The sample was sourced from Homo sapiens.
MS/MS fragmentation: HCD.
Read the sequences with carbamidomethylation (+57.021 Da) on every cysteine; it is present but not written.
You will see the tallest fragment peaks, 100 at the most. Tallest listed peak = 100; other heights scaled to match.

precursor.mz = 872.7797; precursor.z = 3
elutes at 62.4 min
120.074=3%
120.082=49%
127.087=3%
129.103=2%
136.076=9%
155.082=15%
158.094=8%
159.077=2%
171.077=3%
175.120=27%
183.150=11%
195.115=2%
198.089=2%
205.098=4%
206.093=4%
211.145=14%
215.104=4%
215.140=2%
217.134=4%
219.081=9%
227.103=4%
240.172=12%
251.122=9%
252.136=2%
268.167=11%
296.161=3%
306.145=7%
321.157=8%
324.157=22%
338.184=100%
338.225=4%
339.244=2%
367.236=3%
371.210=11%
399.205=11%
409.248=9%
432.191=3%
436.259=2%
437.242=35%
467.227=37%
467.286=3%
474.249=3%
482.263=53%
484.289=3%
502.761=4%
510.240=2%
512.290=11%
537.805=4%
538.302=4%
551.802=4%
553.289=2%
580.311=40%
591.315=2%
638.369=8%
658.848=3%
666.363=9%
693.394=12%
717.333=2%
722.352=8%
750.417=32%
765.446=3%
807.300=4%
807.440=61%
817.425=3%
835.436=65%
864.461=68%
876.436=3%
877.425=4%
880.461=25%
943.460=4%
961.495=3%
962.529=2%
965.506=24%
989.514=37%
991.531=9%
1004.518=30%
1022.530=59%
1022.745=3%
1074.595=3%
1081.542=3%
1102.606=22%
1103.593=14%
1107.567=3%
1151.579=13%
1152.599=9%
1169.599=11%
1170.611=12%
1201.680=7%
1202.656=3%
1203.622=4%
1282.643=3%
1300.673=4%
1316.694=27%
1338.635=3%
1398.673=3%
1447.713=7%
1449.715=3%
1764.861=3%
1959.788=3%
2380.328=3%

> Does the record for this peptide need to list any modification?
No, there is none to report.

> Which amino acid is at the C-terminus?
R, arginine.

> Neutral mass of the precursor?
2615.317 Da, where the mass equals 3 times (m/z − 1.00728).

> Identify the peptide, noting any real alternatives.
LPPEPGPFPGIVDMFGTGGGLLEYR
Certainty: almost certain

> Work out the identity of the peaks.
175.120 (y1), 338.184 (y2), 467.227 (y3), 580.311 (y4), 693.394 (y5), 750.417 (y6), 807.440 (y7), 864.461 (y8), 965.506 (y9), 1022.530 (y10), 1169.599 (y11), 211.145 (b2), 437.242 (b4), 591.315 (b6), 835.436 (b8), 989.514 (b10), 1102.606 (b11), 1316.694 (b13), 158.094 (y1-NH3), 321.157 (y2-NH3), 474.249 (y9-H2O^2), 1004.518 (y10-H2O), 502.761 (y10-H2O^2), 1151.579 (y11-H2O), 1764.861 (y17-NH3), 1081.542 (y21-H2O^2), 817.425 (b8-H2O), 183.150 (a2), 409.248 (a4), 1074.595 (a11), 127.087 (internal PG-CO), 155.082 (internal PG), 159.077 (internal GT), 195.115 (internal PP), 205.098 (internal FG), 215.104 (internal VD), 227.103 (internal PE), 252.136 (internal PGP), 268.167 (internal PGI), 306.145 (internal FGT), 324.157 (internal PPE), 367.236 (internal PGIV), 399.205 (internal PGPF), 482.263 (internal PGIVD), 512.290 (internal PFPGI), 120.082 (imm(F)), 136.076 (imm(Y)), 1170.611 (y11 isotope)

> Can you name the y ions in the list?
y1, y2, y3, y4, y5, y6, y7, y8, y9, y10 and y11.

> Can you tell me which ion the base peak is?
The ion observed at m/z 338.184 is y2. It represents the last 2 residues (YR), charge 1+.

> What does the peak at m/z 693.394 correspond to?
Peak at m/z 693.394, assigned y5: the last 5 residues (LLEYR), charge 1+.